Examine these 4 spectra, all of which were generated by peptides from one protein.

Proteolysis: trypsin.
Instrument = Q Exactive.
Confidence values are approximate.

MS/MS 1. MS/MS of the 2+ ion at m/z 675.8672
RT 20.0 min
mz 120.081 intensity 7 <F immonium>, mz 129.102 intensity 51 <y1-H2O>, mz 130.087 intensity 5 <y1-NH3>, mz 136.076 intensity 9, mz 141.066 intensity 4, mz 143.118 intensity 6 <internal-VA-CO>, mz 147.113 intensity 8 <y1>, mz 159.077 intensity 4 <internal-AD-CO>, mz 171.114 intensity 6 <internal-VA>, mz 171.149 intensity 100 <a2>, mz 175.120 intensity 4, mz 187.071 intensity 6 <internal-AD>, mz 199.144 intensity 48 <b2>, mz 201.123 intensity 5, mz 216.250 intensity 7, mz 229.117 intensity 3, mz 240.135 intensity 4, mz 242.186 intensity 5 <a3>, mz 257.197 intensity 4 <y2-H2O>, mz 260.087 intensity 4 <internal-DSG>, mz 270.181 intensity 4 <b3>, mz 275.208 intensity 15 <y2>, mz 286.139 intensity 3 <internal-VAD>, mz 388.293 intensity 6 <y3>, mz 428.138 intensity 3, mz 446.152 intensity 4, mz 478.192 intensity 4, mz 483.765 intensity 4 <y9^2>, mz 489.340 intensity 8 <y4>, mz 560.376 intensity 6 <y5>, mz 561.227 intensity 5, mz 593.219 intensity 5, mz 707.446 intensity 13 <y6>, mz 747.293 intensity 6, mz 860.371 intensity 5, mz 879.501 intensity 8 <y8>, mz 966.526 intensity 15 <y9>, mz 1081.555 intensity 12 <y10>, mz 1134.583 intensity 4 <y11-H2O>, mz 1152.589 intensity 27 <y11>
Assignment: VVADSGDFATIKK - 0.99

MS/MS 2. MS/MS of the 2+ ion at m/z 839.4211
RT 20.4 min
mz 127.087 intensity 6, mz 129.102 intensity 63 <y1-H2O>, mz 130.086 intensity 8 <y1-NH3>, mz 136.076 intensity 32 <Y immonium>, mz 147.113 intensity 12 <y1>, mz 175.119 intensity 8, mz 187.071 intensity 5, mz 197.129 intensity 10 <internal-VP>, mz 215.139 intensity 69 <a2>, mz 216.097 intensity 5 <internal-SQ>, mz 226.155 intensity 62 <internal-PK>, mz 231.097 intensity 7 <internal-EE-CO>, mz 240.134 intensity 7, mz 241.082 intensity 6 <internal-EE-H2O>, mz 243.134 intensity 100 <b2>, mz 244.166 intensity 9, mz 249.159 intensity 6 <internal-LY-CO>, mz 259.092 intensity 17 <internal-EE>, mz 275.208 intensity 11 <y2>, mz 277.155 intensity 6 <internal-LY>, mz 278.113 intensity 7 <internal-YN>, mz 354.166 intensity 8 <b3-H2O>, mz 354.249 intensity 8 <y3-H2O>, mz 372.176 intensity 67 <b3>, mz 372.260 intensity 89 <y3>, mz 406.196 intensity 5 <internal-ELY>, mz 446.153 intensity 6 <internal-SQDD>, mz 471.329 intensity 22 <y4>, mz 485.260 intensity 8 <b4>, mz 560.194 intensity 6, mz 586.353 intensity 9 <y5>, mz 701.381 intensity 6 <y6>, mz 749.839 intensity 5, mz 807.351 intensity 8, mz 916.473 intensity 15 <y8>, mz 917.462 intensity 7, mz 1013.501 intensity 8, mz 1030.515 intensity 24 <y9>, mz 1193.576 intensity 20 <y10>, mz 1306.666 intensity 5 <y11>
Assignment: LEELYNSQDDVPKK - 0.99

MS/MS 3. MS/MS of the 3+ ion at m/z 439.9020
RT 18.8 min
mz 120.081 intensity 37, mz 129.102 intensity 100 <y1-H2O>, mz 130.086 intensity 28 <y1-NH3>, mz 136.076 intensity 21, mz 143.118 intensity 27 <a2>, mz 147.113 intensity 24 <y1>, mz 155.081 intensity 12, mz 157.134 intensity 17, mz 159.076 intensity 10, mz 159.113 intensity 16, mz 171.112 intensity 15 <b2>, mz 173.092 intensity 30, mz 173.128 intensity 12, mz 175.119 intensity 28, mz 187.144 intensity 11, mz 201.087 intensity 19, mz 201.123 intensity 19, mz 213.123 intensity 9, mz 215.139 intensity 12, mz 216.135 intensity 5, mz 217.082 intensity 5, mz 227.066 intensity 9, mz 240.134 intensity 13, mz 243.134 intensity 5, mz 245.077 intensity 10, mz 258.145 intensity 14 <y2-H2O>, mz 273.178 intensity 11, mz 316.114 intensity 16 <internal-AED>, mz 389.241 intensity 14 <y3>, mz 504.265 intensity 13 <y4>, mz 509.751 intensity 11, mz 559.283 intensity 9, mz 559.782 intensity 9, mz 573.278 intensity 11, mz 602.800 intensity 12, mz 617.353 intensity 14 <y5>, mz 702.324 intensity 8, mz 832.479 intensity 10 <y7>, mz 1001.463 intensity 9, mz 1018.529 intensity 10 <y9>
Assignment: VAEDASKLDLEK - 0.99

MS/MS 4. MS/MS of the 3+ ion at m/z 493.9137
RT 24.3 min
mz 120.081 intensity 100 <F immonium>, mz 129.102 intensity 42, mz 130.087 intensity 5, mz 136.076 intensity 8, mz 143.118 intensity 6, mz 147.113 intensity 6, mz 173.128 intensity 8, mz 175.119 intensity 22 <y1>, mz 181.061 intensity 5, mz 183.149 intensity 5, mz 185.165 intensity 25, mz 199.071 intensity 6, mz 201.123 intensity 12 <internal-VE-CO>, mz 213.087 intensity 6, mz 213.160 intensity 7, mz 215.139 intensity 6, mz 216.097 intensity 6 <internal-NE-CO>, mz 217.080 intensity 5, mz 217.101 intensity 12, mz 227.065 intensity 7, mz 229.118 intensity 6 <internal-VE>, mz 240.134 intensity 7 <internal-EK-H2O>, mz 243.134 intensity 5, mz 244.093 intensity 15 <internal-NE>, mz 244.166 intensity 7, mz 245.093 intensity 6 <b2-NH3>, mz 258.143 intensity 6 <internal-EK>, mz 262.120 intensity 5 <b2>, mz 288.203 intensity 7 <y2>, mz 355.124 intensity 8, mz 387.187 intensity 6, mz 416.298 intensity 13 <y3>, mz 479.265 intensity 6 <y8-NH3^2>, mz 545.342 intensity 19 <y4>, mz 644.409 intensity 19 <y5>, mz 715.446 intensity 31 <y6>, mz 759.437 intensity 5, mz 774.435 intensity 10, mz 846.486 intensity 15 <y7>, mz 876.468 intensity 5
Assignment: FNEDQMAVEKLR - 0.99

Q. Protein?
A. Transaldolase (AA0117_g5183, A0A177DIQ1, Alternaria alternata).

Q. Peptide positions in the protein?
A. VVADSGDFATIKK (15-27), LEELYNSQDDVPKK (250-263), VAEDASKLDLEK (265-276), FNEDQMAVEKLR (290-301).

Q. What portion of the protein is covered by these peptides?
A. Coverage 16% (51/325 residues).